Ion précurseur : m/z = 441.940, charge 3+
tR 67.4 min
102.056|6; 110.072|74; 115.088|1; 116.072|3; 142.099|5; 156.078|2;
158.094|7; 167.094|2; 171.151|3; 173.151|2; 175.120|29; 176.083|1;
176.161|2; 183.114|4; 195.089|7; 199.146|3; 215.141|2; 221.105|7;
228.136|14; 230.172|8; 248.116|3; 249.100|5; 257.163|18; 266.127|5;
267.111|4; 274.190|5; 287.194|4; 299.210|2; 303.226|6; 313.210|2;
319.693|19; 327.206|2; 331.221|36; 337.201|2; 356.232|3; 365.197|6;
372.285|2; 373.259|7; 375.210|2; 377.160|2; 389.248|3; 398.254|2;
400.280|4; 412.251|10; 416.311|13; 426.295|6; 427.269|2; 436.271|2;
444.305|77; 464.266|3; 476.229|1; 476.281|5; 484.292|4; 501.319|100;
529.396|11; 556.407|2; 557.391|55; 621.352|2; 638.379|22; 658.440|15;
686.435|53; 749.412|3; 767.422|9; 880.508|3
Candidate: [TMT6plex]-TLLEHGAVVR
Confidence: confident, 99%
Theoretical neutral mass: 1322.7873 Da
Intensity explained: 91%
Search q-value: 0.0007
From protein: precorrin-2 dehydrogenase (Dhaf_3356, B8G2M4)
Position in protein: 31-40
Species: Desulfitobacterium hafniense
Ions assigned:
501.32: y5
444.31: b2
110.07: imm(H)
557.39: b3
686.44: b4
331.22: b1
175.12: y1
638.38: y6
319.69: y6++
257.16: y2-NH3
658.44: a4
228.14: internal GAV
416.31: a2
529.40: a3
412.25: b5++
767.42: y7
230.17: whole tag
373.26: y3
195.09: internal HG
158.09: y1-NH3
365.20: internal HGAV
102.06: imm(E)
303.23: a1
426.30: b2-H2O
249.10: internal EH-H2O
274.19: y2
476.28: b7++
266.13: internal HGA
267.11: internal EH
484.29: y5-NH3
356.23: y3-NH3
749.41: y7-H2O
171.15: internal VV-CO
199.15: internal VV
327.21: internal GAVV
621.35: y6-NH3
375.21: y7-H2O++
167.09: internal HG-CO
427.27: y4-NH3

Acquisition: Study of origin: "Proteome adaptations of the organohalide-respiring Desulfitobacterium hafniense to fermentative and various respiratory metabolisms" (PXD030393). Source species: Desulfitobacterium hafniense DCB-2. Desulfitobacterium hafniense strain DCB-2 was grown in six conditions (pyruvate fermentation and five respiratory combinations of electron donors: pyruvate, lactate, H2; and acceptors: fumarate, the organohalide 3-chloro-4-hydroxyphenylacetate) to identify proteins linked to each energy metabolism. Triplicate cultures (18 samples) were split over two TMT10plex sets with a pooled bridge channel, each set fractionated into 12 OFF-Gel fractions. Sample conditions: strain: DCB-2; material: cells; extract: OFF-Gel peptide fraction; fraction: 10. Protein digestion was performed with trypsin. Fragmentation: HCD; instrument: Orbitrap Fusion Lumos.